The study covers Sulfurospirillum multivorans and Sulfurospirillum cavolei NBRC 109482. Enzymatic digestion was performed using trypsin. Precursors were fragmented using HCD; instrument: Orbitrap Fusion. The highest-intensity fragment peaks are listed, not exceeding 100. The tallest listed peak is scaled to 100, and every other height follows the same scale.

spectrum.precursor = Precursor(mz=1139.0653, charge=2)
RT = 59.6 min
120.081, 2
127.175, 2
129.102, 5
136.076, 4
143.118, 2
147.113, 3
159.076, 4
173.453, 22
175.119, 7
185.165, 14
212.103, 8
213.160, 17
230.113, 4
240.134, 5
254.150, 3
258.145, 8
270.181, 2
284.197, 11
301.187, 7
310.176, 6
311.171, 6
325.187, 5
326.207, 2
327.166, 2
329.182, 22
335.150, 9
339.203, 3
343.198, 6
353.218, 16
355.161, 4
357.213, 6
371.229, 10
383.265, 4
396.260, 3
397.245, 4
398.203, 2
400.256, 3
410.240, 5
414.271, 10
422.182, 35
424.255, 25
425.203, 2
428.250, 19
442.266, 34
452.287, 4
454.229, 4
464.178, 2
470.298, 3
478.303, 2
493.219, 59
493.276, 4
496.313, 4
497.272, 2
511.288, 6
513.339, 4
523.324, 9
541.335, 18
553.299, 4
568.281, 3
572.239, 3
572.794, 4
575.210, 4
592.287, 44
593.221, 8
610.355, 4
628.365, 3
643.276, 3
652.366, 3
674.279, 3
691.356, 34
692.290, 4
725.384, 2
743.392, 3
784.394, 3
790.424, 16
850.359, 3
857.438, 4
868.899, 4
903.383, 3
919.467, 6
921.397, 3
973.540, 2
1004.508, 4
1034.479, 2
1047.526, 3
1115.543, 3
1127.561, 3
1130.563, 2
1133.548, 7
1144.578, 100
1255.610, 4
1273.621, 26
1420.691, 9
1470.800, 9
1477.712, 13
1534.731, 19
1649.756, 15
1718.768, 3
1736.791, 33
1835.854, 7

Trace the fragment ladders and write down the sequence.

The precursor is at m/z 1139.0653, its charge is 2+, and its neutral mass is 2276.116 Da.

y ladder, read from the C-terminal end, beginning with water plus a proton (19.018):
y1 175.119: +156.101 = R
y2 335.150: +160.031 = C(+57.02)
y3 422.182: +87.032 = S
y4 493.219: +71.037 = A
y5 592.287: +99.068 = V
y6 691.356: +99.069 = V
y7 790.424: +99.068 = V
y8 919.467: +129.043 = E
y9 1047.526: +128.059 = Q
y10 1144.578: +97.052 = P
y11 1273.621: +129.043 = E
y12 1420.691: +147.070 = F
y13 1477.712: +57.021 = G
y14 1534.731: +57.019 = G
y15 1649.756: +115.025 = a mass that would fit D
y16 1736.791: +87.035 = S
y17 1835.854: +99.063 = V
Whole peptide (MH+) minus the last y ion: 441.27 = an open gap

b ions read from the N-terminal end; the starting point is a proton (1.007):
b2 213.160: +212.153 = tentatively L/I + V, order unknown
b3 284.197: +71.037 = A
b4 371.229: +87.032 = S
b5 442.266: +71.037 = A
b6 541.335: +99.069 = V
b7 628.365: +87.030 = S
b8 743.392: +115.027 = a mass that would fit D
b 857.438: +114.046 = a mass that would fit N, or G + G
b 1004.508: +147.070 = F
b 1133.548: +129.040 = E

From these steps alone: (212.153 Da)ASAVS(115.027 Da)GGFEPQEVVVASC(cam)R.

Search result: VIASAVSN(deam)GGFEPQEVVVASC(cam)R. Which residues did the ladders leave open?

212.153 Da is VI, whose residues add up to 212.152.
115.027 Da is N(deam), whose residues add up to 115.027.
Whole peptide: calculated 2276.111 Da, measured 2276.116.

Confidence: 0.99
Peak assignments: y1 = 175.12 | y2 = 335.15 | y3 = 422.18 | y4 = 493.22 | y5 = 592.29 | y6 = 691.36 | y7 = 790.42 | y8 = 919.47 | y9 = 1047.53 | y10 = 1144.58 | y11 = 1273.62 | y12 = 1420.69 | y13 = 1477.71 | y14 = 1534.73 | y15 = 1649.76 | y16 = 1736.79 | y16++ = 868.90 | y17 = 1835.85 | b2 = 213.16 | b3 = 284.20 | b4 = 371.23 | b5 = 442.27 | b6 = 541.34 | b7 = 628.37 | b8 = 743.39 | b10 = 857.44 | b11 = 1004.51 | b12 = 1133.55 | y10-NH3 = 1127.56 | y11-H2O = 1255.61 | y16-H2O = 1718.77 | b4-H2O = 353.22 | b5-H2O = 424.26 | b6-H2O = 523.32 | b7-H2O = 610.36 | b8-H2O = 725.38 | b12-H2O = 1115.54 | a2 = 185.17 | a5 = 414.27 | a6 = 513.34 | int. AS = 159.08 | int. ASA-H2O = 212.10 | int. ASA = 230.11 | int. SAV-H2O = 240.13 | int. SAV = 258.15 | int. VVA = 270.18 | int. ASAV = 329.18 | int. IASA = 343.20 | int. EPQ = 355.16 | int. VVAS = 357.21 | int. PQEV = 454.23 | int. PQEVV = 553.30 | int. PQEVVV = 652.37 | imm. F = 120.08